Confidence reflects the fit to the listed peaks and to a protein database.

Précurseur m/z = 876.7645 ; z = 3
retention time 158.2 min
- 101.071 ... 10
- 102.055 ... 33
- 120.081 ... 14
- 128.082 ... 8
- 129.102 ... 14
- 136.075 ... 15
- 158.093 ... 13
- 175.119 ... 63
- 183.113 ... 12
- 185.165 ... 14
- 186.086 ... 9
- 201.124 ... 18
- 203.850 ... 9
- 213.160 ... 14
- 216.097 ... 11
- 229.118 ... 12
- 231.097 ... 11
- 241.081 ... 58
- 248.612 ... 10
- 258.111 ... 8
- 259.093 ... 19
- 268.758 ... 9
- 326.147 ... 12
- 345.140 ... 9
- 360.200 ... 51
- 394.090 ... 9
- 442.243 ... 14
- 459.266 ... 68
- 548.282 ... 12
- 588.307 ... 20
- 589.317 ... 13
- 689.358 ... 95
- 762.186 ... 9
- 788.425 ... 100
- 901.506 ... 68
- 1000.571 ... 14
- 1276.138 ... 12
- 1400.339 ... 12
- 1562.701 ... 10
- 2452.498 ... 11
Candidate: GALN(deam)GQGALNSQEEEEVIVTEVGQR (60%) or GALNGQGALN(deam)SQEEEEVIVTEVGQR (15%) or GALNGQGALNSQ(deam)EEEEVIVTEVGQR (5%) or GALNGQ(deam)GALNSQEEEEVIVTEVGQR (5%)
Marked peaks for the leading candidate: 101.07: a2 | 102.06: imm. E | 158.09: y1-17 | 175.12: y1 | 183.11: VT-18 internal | 185.17: VI-28 internal | 186.09: GQ internal | 201.12: VT internal | 213.16: VI internal | 216.10: SQ internal | 229.12: LN(deam) internal | 231.10: TE internal | 241.08: EE-18 internal | 259.09: EE internal | 345.14: SQE internal | 360.20: y3 | 442.24: y4-17 | 459.27: y4 | 588.31: y5 | 689.36: y6 | 788.43: y7 | 901.51: y8 | 1000.57: y9

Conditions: The sample material stems from Homo sapiens. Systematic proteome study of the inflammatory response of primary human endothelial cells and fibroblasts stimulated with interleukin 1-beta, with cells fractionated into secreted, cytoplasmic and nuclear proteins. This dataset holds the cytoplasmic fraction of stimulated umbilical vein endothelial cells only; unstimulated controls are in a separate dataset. Sample details: strain: HUVEC (primary human umbilical vein endothelial cells); material: endothelial cells; treatment: interleukin 1-beta; extract: cytoplasmic fraction; method: Q Exactive, data-dependent acquisition, label-free. The proteins underwent trypsin digestion. Fragmentation technique: HCD.